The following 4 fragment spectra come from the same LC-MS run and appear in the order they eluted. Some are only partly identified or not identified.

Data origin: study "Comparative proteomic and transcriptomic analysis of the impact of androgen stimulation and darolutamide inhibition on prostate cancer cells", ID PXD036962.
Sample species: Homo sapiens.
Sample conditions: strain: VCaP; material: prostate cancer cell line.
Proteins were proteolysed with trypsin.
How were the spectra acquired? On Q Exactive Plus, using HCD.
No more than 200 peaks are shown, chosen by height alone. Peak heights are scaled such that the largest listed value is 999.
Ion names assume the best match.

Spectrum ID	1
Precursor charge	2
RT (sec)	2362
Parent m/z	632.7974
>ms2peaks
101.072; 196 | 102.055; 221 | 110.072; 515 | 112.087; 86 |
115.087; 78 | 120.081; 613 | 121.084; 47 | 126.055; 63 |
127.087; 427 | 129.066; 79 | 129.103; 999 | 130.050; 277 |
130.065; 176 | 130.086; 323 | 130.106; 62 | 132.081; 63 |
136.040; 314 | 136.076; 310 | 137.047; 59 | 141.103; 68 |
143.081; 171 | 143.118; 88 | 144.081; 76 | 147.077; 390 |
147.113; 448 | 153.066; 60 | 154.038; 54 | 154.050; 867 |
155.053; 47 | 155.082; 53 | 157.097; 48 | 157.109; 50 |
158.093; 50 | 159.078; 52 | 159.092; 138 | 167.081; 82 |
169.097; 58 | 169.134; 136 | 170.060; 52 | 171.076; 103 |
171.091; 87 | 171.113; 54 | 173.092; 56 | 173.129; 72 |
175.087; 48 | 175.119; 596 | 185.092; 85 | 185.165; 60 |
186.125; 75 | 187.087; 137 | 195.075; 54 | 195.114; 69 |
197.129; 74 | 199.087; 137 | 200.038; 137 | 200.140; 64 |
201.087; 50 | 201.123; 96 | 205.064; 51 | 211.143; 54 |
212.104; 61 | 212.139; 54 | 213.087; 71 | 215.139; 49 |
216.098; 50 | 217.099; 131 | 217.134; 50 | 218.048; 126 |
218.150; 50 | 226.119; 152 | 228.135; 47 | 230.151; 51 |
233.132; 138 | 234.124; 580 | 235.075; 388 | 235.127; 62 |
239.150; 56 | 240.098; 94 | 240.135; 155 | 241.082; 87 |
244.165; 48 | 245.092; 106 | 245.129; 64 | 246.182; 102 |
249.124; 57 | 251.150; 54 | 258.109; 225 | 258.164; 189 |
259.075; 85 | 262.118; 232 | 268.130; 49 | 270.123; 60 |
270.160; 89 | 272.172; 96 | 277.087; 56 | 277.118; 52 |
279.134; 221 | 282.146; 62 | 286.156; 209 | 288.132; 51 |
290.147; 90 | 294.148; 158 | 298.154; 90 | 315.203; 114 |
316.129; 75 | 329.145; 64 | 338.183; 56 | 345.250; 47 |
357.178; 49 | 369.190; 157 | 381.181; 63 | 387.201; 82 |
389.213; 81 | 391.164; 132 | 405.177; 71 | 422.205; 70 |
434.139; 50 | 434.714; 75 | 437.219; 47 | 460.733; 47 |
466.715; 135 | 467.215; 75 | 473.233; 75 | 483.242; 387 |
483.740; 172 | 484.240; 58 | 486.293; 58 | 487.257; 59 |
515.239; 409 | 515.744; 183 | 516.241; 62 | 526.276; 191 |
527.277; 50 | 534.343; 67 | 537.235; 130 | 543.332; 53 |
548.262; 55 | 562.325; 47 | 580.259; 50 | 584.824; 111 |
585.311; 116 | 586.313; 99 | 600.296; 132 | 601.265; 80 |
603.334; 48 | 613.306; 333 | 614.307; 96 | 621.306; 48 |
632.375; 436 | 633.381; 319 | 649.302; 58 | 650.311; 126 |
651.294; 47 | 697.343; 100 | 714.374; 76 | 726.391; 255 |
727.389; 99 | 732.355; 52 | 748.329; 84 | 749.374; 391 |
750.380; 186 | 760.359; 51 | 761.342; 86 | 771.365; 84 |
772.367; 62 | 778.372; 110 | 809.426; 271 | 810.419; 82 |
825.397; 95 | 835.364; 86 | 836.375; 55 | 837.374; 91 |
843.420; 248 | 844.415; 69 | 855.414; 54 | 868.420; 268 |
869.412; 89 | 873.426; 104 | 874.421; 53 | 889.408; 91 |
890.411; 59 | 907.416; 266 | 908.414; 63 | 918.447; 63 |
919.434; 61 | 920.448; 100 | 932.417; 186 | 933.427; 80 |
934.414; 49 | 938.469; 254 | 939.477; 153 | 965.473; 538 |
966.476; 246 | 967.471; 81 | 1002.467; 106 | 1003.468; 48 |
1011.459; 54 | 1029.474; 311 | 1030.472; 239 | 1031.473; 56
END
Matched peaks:
y1 175.119
y2 290.147
y3 389.213
y4 526.276
y5 613.306
y6 726.391
y7 873.426
y7^2 437.219
y8 1002.467
b2 262.118
b3 391.164
y1-H2O 157.109
y1-NH3 158.093
y5-H2O^2 298.154
y7-CH4SO 809.426
y7-H2O 855.414
y8-CH4SO 938.469
b2-NH3 245.092
a2 234.124
p-CH4SO^2 600.296
internal-LSH 338.183
internal-FEM[+15.9949]L 537.235
imm E 102.055
imm H 110.072
imm R-NH3 112.087
imm F 120.081
imm F 13C 121.084
a2 13C 235.127
y4 13C 527.277
y5 13C 614.307
y6 13C 727.389
y8-CH4SO 13C 939.477
y8 13C 1003.468
Peptide call: NFEM[+15.9949]LSHVDR via the M+1 peak [0.98]
Molecular formula: C53H82N16O18S
Protein's organism: Homo sapiens

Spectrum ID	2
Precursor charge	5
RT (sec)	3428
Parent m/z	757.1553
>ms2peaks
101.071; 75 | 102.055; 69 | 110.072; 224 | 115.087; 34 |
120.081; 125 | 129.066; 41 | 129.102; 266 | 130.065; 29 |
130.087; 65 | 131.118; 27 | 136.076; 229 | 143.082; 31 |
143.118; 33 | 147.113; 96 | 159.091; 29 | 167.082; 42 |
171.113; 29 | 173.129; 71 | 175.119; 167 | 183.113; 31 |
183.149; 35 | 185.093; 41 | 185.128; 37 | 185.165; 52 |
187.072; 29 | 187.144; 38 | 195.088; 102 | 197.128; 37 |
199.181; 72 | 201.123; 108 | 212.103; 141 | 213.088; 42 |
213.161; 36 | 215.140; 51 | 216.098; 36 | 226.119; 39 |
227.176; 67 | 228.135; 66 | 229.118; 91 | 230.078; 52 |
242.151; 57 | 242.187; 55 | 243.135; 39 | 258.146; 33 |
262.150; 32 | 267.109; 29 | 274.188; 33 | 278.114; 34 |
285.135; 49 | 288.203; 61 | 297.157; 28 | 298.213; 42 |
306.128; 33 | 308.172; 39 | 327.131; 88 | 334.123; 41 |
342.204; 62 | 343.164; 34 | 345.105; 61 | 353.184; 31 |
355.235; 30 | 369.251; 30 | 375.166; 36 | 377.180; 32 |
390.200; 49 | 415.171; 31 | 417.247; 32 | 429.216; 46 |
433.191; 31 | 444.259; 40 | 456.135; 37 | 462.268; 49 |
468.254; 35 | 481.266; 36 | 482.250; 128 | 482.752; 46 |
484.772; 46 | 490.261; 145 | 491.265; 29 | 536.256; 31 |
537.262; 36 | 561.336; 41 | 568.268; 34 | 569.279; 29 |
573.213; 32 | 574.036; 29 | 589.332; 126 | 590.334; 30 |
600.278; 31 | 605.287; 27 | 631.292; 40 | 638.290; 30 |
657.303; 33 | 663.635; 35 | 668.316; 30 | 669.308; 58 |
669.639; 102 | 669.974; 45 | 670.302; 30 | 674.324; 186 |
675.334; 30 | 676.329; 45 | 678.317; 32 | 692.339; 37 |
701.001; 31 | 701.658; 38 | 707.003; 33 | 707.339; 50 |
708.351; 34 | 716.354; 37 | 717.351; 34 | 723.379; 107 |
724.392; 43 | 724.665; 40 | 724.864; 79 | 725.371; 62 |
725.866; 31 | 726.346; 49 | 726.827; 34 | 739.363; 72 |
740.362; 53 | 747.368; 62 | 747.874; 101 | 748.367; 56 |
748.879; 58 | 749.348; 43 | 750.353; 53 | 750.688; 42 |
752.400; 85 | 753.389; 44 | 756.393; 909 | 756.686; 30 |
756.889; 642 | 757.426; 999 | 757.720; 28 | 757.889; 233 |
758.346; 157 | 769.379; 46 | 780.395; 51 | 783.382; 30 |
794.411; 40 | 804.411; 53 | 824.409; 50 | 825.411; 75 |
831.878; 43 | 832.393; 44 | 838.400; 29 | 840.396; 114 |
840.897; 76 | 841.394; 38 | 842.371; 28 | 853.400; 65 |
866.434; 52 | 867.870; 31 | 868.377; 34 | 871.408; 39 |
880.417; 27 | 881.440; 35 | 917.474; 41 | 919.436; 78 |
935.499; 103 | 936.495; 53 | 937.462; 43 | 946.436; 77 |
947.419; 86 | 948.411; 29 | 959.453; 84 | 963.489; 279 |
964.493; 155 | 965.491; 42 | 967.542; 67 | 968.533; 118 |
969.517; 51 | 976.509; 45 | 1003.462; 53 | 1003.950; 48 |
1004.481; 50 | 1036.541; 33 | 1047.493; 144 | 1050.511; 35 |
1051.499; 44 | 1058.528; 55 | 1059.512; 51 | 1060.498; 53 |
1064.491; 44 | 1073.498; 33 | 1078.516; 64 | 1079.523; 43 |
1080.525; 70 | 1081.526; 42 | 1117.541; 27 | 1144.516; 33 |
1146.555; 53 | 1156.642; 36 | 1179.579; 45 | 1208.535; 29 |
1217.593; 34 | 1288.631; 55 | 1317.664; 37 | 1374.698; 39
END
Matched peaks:
y1 175.119
y2 262.150
y3 377.180
y4 490.261
y5 589.332
y6 752.400
y7 866.434
y8 963.489
y8^2 482.250
y9 1078.516
y15^2 832.393
b2 195.088
b4 415.171
b8 842.371
b12^2 669.308
b13^2 726.827
b14^2 783.382
b15^2 840.396
b17^2 946.436
b17^3 631.292
b18^2 1003.462
b19^3 707.003
y9-H2O 1060.498
y11-H2O 1288.631
b15-NH3^2 831.878
b16-NH3^2 880.417
b19-NH3^2 1051.499
internal-GGD 230.078
internal-GGY 278.114
internal-NPD 327.131
internal-DLN 343.164
internal-GGDD 345.105
internal-PNY 375.166
imm Q 101.071
imm E 102.055
imm H 110.072
imm Y 136.076
y8^2 13C 482.752
y4 13C 491.265
y5 13C 590.334
b19^3 13C 707.339
b15^2 13C 840.897
b15^2 13C2 841.394
y8 13C 964.493
y8 13C2 965.491
y9 13C 1079.523
Peptide call: HGGYKPSDEHKTDLNPDNLQGGDDLDPNYVLS[+27.9949]SR [0.20] or HGGYKPSDEHKTDLNPDNLQGGDDLDPNYVLSS[+27.9949]R [0.20]

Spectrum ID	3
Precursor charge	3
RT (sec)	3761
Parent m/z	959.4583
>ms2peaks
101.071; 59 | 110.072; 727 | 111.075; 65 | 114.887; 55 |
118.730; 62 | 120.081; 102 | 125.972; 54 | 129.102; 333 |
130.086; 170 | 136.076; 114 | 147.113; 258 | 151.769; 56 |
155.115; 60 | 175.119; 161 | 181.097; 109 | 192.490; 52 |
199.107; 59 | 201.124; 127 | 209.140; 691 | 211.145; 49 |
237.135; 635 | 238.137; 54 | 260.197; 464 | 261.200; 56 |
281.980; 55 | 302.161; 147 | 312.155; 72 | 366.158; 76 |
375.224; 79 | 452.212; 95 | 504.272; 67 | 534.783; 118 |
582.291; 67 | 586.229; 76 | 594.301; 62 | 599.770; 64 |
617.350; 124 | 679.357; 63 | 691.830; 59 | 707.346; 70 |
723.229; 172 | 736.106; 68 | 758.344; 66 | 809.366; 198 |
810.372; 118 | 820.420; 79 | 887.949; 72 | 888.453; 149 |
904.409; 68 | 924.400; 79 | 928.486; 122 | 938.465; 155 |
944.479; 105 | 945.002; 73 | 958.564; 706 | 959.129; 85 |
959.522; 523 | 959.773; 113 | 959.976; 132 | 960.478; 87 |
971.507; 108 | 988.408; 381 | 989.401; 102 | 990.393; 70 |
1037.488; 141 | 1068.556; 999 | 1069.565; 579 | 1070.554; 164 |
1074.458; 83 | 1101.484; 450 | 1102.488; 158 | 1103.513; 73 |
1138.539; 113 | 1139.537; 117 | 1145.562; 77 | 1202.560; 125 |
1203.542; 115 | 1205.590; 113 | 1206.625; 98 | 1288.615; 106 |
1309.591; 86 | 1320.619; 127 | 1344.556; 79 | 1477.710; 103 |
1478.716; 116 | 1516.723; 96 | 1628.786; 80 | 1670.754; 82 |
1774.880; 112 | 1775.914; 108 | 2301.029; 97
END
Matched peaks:
y1 147.113
y2 260.197
y3 375.224
y4 504.272
y5 617.350
y9 971.507
y10 1068.556
y10^2 534.783
y14 1478.716
y17^2 888.453
y18^2 945.002
y25^2 1320.619
b2 237.135
b5 586.229
b9 988.408
b10 1101.484
b11^2 599.770
b20^2 1037.488
y1-H2O 129.102
y1-NH3 130.086
y11-H2O^2 594.301
y25-CH4SO^2 1288.615
b3-H2O 366.158
a2 209.140
internal-PT-H2O 181.097
internal-PT 199.107
internal-SL 201.124
internal-LP 211.145
internal-PPAAD 452.212
imm H 110.072
imm H 13C 111.075
b2 13C 238.137
y2 13C 261.200
y10 13C 1069.565
b10 13C 1102.488
Peptide call: HVM[+15.9949]SDSSLDLPTVSGQ[+0.9840]HPPAADIEDLK [0.90]
Molecular formula: C122H194N32O46S
Protein's organism: Homo sapiens

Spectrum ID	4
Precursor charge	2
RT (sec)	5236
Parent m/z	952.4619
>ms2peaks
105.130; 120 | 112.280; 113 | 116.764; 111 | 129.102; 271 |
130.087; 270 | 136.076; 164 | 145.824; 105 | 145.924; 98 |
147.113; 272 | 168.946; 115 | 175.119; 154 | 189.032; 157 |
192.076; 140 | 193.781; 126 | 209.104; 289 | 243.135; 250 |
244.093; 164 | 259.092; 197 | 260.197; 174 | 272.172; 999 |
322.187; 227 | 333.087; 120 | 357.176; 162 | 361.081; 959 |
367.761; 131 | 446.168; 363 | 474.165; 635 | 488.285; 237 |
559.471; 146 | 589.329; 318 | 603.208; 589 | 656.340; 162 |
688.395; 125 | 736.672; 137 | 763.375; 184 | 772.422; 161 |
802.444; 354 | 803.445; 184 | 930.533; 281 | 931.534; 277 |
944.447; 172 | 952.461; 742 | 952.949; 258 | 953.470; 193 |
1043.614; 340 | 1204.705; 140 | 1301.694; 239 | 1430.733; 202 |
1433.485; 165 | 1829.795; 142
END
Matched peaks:
y1 147.113
y2 260.197
y4 488.285
y5 589.329
y6 688.395
y7 802.444
y8 930.533
y9 1043.614
y11 1301.694
y12 1430.733
y13^2 772.422
b1 189.032
b3 361.081
b4 474.165
b5 603.208
y1-H2O 129.102
y1-NH3 130.087
a3 333.087
a4 446.168
p^2 952.461
internal-LE 243.135
internal-EE 259.092
y7 13C 803.445
y8 13C 931.534
Peptide call: [+27.9949]-C[+57.0215]GDLEEELKNVTNNLK [0.90]
Molecular formula: C78H130N22O31S
Protein's organism: Homo sapiens